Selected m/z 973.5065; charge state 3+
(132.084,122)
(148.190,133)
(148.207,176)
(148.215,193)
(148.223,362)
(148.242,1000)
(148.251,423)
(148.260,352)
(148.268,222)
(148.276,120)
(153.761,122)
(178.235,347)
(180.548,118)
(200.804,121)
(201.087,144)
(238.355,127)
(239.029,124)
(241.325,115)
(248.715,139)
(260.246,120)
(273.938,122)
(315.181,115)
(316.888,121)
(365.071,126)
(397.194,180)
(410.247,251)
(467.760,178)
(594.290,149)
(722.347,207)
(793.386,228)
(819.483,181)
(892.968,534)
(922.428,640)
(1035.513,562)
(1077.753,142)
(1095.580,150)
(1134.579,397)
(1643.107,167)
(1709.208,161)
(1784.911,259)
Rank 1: [TMT6plex]-GC[Carbamidomethyl]FQAEIVPVTTTVHDDK[TMT6plex]GTER, high
Modifications: a TMT 6/10/11-plex tag on the N-terminus, carbamidomethylation on C2 and a TMT 6/10/11-plex tag on K18 | Monoisotopic mass: 2917.5010 Da | Explained intensity: 35% | Backbone bonds with an ion: 8 of 21 | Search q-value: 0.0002 | Protein match: acetyl-CoA C-acetyltransferase (ACAA1, A0ABI7WP29) | Residues: 219-240 | Protein's organism: Felis catus | Stretches of unproven order: G1-F3, P9-D16, K18-R22
Peak annotations:
(132.084,122) unassigned
(148.190,133) unassigned
(148.207,176) unassigned
(148.215,193) unassigned
(148.223,362) unassigned
(148.242,1000) unassigned
(148.251,423) unassigned
(148.260,352) unassigned
(148.268,222) unassigned
(148.276,120) unassigned
(153.761,122) unassigned
(178.235,347) unassigned
(180.548,118) unassigned
(200.804,121) unassigned
(201.087,144) unassigned
(238.355,127) unassigned
(239.029,124) unassigned
(241.325,115) unassigned
(248.715,139) unassigned
(260.246,120) unassigned
(273.938,122) unassigned
(315.181,115) unassigned
(316.888,121) unassigned
(365.071,126) unassigned
(397.194,180) unassigned
(410.247,251) y_5^2+
(467.760,178) y_6^2+
(594.290,149) b_3
(722.347,207) b_4
(793.386,228) b_5
(819.483,181) y_5
(892.968,534) y_14^2+
(922.428,640) b_6
(1035.513,562) b_7
(1077.753,142) unassigned
(1095.580,150) unassigned
(1134.579,397) b_8
(1643.107,167) unassigned
(1709.208,161) unassigned
(1784.911,259) unassigned

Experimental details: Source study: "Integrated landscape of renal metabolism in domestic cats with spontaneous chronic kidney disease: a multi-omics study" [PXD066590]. The sample was taken from Felis catus. Sample details: material: kidney cortex. Enzyme used for proteolysis: trypsin. MS/MS acquired on Orbitrap Fusion Lumos.